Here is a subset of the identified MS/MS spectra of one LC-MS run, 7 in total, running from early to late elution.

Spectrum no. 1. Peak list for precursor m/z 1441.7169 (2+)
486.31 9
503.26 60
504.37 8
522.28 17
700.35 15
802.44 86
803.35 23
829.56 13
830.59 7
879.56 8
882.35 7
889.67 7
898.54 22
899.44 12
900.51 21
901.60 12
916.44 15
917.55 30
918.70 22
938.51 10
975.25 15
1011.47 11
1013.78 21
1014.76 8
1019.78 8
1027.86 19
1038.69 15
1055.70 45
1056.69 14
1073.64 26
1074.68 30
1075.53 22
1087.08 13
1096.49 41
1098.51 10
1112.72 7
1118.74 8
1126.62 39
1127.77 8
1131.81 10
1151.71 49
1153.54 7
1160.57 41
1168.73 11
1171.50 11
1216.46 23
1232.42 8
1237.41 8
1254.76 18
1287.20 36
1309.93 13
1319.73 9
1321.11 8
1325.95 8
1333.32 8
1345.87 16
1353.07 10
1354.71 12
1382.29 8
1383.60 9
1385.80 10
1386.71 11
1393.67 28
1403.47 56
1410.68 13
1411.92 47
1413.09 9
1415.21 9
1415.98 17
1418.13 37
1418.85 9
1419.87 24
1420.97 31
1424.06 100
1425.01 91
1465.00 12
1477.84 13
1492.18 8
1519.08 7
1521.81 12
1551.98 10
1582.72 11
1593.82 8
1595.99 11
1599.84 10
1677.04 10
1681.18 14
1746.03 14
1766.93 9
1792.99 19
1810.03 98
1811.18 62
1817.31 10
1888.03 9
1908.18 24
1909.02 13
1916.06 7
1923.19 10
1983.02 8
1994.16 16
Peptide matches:
* YSIAEQHSPLPLTTGVDRDALDEAQR (prob. 99%)
Assigned peaks: 486.31 -> y4-17 | 503.26 -> y4 | 504.37 -> y4 M+1 | 802.44 -> y7 | 803.35 -> y7 M+1 | 829.56 -> b7 | 898.54 -> b8-18 | 900.51 -> y8-17 | 901.60 -> y8-17 M+1 | 916.44 -> b8 | 917.55 -> y8 | 918.70 -> y8 M+1 | 1027.86 -> y19(2+) | 1073.64 -> y9 | 1096.49 -> y20(2+) | 1098.51 -> a10 | 1126.62 -> b10 | 1127.77 -> b10 M+1 | 1160.57 -> y21(2+) | 1171.50 -> y10-17 | 1319.73 -> b12-17 | 1419.87 -> b13-18 | 1521.81 -> b14-17 | 1595.99 -> b15 | 1677.04 -> b16-18 | 1792.99 -> b17-17 | 1810.03 -> b17 | 1811.18 -> b17 M+1

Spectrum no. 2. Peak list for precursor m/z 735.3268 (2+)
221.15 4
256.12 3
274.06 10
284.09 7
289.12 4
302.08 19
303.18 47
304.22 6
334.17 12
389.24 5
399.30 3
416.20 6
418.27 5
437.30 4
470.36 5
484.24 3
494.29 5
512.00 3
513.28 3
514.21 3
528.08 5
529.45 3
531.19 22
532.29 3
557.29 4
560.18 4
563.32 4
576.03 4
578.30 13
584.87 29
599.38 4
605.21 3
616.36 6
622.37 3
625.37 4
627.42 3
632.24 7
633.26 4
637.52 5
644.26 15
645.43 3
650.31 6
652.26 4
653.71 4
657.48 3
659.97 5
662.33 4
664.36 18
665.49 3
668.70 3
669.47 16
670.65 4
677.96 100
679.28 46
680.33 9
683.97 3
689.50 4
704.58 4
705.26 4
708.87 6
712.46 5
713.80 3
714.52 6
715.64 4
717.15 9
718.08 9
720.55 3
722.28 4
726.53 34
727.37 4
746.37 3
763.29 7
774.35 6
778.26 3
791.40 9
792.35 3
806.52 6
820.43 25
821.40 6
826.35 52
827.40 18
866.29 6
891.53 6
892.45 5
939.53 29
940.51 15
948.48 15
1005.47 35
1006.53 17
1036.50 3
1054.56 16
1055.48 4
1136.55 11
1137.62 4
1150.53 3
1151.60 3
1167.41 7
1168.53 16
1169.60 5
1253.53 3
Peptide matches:
* DWNDLFTC[Carbamidomethyl]DKR (prob. 99%)
Assigned peaks: 274.06 -> a2 | 284.09 -> b2-18 | 302.08 -> b2 | 303.18 -> y2 | 416.20 -> b3 | 418.27 -> y3 | 514.21 -> b4-17 | 531.19 -> b4 | 532.29 -> b4 M+1 | 578.30 -> y4 | 584.87 -> y9(2+) | 644.26 -> b5 | 645.43 -> b5 M+1 | 662.33 -> y5-17 | 677.96 -> y10(2+) | 679.28 -> y5 | 680.33 -> y5 M+1 | 726.53 -> parent-18(2+) | 763.29 -> a6 | 774.35 -> b6-17 | 791.40 -> b6 | 792.35 -> b6 M+1 | 826.35 -> y6 | 827.40 -> y6 M+1 | 939.53 -> y7 | 940.51 -> y7 M+1 | 1036.50 -> y8-18 | 1054.56 -> y8 | 1055.48 -> y8 M+1 | 1167.41 -> b9 | 1168.53 -> y9 | 1169.60 -> y9 M+1

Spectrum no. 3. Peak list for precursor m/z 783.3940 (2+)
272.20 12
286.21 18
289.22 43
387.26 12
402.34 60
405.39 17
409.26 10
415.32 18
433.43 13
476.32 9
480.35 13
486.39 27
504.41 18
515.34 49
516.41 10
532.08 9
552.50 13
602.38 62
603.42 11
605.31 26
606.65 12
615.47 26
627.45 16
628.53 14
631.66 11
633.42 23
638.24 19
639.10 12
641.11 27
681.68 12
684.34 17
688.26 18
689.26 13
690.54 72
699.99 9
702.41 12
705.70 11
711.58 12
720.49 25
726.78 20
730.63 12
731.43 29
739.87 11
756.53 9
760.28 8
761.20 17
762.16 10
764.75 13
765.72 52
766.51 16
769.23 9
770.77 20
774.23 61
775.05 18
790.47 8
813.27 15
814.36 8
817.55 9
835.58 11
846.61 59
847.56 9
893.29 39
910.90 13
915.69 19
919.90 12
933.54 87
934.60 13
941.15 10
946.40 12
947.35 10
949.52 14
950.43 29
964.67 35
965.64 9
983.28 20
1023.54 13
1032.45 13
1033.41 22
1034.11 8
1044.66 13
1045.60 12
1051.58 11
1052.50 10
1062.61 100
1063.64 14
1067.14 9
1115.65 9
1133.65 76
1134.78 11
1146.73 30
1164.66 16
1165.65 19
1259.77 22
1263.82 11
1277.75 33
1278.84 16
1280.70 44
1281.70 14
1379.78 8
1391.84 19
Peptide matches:
* SVVFAESDESLLNR (prob. 99%)
Assigned peaks: 272.20 -> y2-17 | 286.21 -> b3 | 289.22 -> y2 | 402.34 -> y3 | 405.39 -> a4 | 415.32 -> b4-18 | 433.43 -> b4 | 486.39 -> b5-18 | 504.41 -> b5 | 515.34 -> y4 | 516.41 -> y4 M+1 | 532.08 -> y9(2+) | 602.38 -> y5 | 603.42 -> y5 M+1 | 615.47 -> b6-18 | 633.42 -> b6 | 641.11 -> y11(2+) | 690.54 -> y12(2+) | 702.41 -> b7-18 | 720.49 -> b7 | 731.43 -> y6 | 774.23 -> parent-18(2+) | 817.55 -> b8-18 | 846.61 -> y7 | 847.56 -> y7 M+1 | 933.54 -> y8 | 934.60 -> y8 M+1 | 1051.58 -> b10 | 1062.61 -> y9 | 1063.64 -> y9 M+1 | 1115.65 -> y10-18 | 1133.65 -> y10 | 1134.78 -> y10 M+1 | 1164.66 -> b11 | 1259.77 -> b12-18 | 1277.75 -> b12 | 1278.84 -> b12 M+1 | 1280.70 -> y11 | 1281.70 -> y11 M+1 | 1379.78 -> y12 | 1391.84 -> b13

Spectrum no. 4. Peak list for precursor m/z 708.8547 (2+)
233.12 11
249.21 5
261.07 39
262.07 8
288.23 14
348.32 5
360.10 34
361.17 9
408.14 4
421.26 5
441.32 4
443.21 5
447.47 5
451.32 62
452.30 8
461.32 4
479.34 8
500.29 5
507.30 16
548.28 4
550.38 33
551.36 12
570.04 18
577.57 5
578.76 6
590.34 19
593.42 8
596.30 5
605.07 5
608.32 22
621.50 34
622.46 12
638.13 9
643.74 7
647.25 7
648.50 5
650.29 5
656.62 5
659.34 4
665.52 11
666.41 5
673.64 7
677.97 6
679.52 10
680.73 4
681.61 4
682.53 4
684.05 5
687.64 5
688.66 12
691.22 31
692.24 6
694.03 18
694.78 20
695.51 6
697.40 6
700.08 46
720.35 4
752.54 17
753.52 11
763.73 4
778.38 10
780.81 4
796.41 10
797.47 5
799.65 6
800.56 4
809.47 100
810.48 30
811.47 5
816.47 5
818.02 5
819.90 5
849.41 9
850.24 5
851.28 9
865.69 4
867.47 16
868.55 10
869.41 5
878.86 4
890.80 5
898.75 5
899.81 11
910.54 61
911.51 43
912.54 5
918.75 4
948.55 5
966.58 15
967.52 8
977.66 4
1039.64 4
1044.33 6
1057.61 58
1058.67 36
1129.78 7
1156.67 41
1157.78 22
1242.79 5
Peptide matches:
* MEVFTGMAVYLR (prob. 99%)
Assigned peaks: 233.12 -> a2 | 261.07 -> b2 | 288.23 -> y2 | 360.10 -> b3 | 361.17 -> b3 M+1 | 451.32 -> y3 | 452.30 -> y3 M+1 | 479.34 -> a4 | 507.30 -> b4 | 550.38 -> y4 | 551.36 -> y4 M+1 | 570.04 -> y10-18(2+) | 590.34 -> b5-18 | 608.32 -> b5 | 621.50 -> y5 | 622.46 -> y5 M+1 | 647.25 -> b6-18 | 700.08 -> parent-18(2+) | 752.54 -> y6 | 778.38 -> b7-18 | 796.41 -> b7 | 797.47 -> b7 M+1 | 809.47 -> y7 | 810.48 -> y7 M+1 | 849.41 -> b8-18 | 850.24 -> b8-18 M+1 | 867.47 -> b8 | 868.55 -> b8 M+1 | 910.54 -> y8 | 911.51 -> y8 M+1 | 948.55 -> b9-18 | 966.58 -> b9 | 967.52 -> b9 M+1 | 1039.64 -> y9-18 | 1057.61 -> y9 | 1058.67 -> y9 M+1 | 1156.67 -> y10 | 1157.78 -> y10 M+1 | 1242.79 -> b11

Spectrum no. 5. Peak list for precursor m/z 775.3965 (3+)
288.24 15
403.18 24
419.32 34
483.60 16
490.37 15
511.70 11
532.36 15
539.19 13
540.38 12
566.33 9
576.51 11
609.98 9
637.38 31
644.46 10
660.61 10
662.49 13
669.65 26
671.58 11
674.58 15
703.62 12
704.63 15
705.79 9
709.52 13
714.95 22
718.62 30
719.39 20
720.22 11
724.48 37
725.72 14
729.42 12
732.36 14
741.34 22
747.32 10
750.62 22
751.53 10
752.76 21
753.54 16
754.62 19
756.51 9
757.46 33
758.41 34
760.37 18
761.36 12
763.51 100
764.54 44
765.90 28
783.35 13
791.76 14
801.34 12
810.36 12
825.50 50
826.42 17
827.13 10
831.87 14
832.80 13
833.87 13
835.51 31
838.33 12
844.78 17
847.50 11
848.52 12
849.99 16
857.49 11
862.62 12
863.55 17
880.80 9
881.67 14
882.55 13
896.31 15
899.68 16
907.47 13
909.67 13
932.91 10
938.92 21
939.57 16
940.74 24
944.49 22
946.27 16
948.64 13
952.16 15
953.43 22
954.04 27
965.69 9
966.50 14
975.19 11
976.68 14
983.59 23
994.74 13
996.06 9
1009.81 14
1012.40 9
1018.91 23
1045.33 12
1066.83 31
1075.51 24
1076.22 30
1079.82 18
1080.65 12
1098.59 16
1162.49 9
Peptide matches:
* QTISHLAGSALFDSATSFAMIR (prob. 99%)
Assigned peaks: 288.24 -> y2 | 419.32 -> y3 | 490.37 -> y4 | 637.38 -> y5 | 714.95 -> b14(2+) | 724.48 -> y6 | 825.50 -> y7 | 826.42 -> y7 M+1 | 835.51 -> b17-18(2+) | 844.78 -> b17(2+) | 966.50 -> b10 or y9-17 | 983.59 -> y9 | 1066.83 -> b21-18(2+) | 1098.59 -> y10

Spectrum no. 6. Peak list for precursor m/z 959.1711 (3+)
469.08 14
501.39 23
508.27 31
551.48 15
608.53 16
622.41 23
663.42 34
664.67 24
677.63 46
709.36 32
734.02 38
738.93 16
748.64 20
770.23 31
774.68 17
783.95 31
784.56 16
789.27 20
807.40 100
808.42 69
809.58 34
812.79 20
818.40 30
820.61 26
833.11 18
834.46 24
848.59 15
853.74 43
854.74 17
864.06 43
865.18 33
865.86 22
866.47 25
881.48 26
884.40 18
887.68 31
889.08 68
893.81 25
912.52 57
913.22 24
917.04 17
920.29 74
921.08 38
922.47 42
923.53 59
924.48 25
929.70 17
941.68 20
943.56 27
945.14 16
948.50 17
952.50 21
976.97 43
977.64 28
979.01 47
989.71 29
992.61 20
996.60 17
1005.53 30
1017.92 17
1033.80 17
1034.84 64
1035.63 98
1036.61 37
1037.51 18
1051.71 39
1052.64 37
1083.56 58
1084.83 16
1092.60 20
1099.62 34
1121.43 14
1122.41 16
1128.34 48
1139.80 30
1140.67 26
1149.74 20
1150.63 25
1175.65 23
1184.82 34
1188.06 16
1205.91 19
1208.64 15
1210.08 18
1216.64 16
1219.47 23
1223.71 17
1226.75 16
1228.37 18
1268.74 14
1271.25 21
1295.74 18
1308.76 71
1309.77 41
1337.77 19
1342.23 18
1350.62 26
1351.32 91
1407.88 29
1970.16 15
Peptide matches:
* SNTVVLGGGGSGLPVSDPAAFTAQALSVFR (prob. 90%)
Assigned peaks: 501.39 -> b5 | 508.27 -> y4 | 820.61 -> y7 | 889.08 -> y17(2+) | 992.61 -> y9 | 1017.92 -> y20(2+) | 1083.56 -> b24-18(2+) | 1092.60 -> b24(2+) | 1099.62 -> b13 | 1128.34 -> b25(2+) | 1139.80 -> y10 | 1140.67 -> y10 M+1 | 1175.65 -> b26-18(2+) | 1184.82 -> b26(2+) | 1188.06 -> y25(2+) | 1228.37 -> b27(2+) | 1268.74 -> b28-18(2+) | 1295.74 -> b15 | 1337.77 -> y28(2+) | 1342.23 -> b29-18(2+) | 1351.32 -> b29(2+)

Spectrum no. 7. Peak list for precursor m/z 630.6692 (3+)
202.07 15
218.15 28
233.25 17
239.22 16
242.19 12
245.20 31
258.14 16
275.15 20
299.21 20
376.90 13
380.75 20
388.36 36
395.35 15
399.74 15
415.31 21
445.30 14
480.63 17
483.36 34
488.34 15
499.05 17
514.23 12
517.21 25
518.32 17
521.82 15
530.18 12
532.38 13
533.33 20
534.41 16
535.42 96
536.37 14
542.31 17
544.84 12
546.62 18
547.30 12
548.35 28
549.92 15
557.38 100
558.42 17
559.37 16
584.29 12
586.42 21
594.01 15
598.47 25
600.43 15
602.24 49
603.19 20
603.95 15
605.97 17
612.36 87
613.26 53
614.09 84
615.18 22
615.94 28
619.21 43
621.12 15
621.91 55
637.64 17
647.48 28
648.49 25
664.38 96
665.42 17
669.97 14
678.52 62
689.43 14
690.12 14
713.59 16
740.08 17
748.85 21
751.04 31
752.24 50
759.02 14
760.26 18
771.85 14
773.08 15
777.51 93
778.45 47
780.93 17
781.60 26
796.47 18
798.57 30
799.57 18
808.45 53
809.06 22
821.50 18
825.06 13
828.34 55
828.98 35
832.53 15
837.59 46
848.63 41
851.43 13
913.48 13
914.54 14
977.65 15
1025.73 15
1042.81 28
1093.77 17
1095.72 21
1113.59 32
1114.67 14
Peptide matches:
* QAVLADSIDEAIEFLQK (prob. 99%)
Assigned peaks: 275.15 -> y2 | 299.21 -> b3 | 388.36 -> y3 | 395.35 -> b4-17 | 483.36 -> b5 | 521.82 -> b10(2+) | 535.42 -> y4 | 536.37 -> y4 M+1 | 557.38 -> b11(2+) | 598.47 -> b6 | 614.09 -> b12(2+) | 664.38 -> y5 | 665.42 -> y5 M+1 | 678.52 -> b13(2+) | 740.08 -> y13(2+) | 752.24 -> b14(2+) | 777.51 -> y6 | 778.45 -> y6 M+1 | 796.47 -> y14(2+) | 798.57 -> b8 | 799.57 -> b8 M+1 | 808.45 -> b15(2+) | 848.63 -> y7 | 913.48 -> b9 | 977.65 -> y8 | 1113.59 -> b11 | 1114.67 -> b11 M+1

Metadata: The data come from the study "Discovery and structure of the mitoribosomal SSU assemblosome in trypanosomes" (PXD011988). The sample was obtained from Trypanosoma brucei brucei TREU927. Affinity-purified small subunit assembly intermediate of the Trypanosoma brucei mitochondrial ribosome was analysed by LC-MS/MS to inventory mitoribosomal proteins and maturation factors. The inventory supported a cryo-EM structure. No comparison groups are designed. Peptides were produced with trypsin as the protease. Measured on LTQ Orbitrap Elite. The fragment scans are low resolution (about ±0.5 m/z).